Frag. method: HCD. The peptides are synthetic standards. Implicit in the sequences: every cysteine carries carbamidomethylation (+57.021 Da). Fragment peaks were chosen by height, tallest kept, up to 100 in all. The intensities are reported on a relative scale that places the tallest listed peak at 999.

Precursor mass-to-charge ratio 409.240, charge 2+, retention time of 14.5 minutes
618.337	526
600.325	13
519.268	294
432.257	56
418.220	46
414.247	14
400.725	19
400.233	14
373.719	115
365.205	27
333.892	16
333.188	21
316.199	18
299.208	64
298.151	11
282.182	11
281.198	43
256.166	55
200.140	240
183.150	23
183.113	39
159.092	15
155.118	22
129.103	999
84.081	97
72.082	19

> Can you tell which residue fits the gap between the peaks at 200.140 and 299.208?
gap=99.068; residue=valine (V); residue mass=99.068

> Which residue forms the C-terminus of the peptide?
W, that is, tryptophan.

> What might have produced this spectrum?
AKVTGRW (high)

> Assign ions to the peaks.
[(418.220, "y3"), (519.268, "y4"), (618.337, "y5"), (373.719, "y6++"), (200.140, "b2"), (299.208, "b3"), (600.325, "y5-H2O"), (365.205, "y6-NH3++"), (183.113, "b2-NH3"), (281.198, "b3-H2O"), (282.182, "b3-NH3"), (400.233, "parent-H2O++"), (400.725, "parent-NH3++"), (414.247, "int(VTGR)"), (72.082, "imm. V"), (84.081, "imm. K-NH3"), (159.092, "imm. W")]

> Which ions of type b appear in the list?
b2 and b3.

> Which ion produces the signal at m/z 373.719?
m/z 373.719 represents y6++, namely the last 6 residues (KVTGRW), charge 2+.

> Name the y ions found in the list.
y3, y4, y5 and y6.